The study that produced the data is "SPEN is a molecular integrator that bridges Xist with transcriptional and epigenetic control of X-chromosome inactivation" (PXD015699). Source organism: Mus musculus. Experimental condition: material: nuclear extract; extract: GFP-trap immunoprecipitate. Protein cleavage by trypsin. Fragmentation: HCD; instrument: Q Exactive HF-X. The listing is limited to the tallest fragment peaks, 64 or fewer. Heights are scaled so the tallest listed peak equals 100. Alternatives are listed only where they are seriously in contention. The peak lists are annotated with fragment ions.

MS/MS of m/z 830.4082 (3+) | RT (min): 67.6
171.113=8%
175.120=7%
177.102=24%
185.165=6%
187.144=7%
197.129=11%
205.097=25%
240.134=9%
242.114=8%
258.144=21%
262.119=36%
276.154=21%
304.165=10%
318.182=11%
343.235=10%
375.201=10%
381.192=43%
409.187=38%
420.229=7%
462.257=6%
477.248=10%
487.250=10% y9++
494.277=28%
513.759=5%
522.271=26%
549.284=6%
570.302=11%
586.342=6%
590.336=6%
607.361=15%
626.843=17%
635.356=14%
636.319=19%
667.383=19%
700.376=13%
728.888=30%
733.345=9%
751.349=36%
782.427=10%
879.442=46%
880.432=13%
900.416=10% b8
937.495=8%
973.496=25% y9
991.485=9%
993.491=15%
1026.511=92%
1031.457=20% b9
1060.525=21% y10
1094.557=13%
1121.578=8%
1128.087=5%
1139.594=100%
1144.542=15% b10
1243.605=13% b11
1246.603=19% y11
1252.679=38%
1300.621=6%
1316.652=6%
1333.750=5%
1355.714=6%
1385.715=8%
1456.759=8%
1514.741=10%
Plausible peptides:
* SQERDNLGMLVWSPNQSLSEAK, probability 80%
* SQERDNLGMLVWSPNQSLSAEK, probability 5%
These differ by one swap of neighbours.
Likely interfering peptide: GFGFILFKDSSSVEK (2+), giving b2 205.097, b3 262.119, y2 276.154, b4 409.187, y4 462.257, b5 522.271, y5 549.284, b6 635.356, y6 636.319, y7 751.349, b7 782.427, y8 879.442, y9 1026.511, y10 1139.594, y11 1252.679, b13 1385.715, y13 1456.759, b14 1514.741